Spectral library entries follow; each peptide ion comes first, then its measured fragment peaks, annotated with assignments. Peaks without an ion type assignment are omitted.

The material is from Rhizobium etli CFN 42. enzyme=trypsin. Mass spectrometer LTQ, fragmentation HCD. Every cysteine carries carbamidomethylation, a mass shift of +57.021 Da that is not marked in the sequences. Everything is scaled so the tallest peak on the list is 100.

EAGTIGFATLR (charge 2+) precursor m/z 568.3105
[120.082 11] (imm. F)
[173.093 11] (a2)
[175.120 25] (y1)
[183.077 9] (b2-H2O)
[201.088 8] (b2)
[341.147 24] (b4-H2O)
[454.231 6] (b5-H2O)
[460.290 13] (y4)
[607.360 13] (y5)
[664.381 100] (y6)
[777.465 30] (y7)
[935.535 26] (y9)
How sure: very strong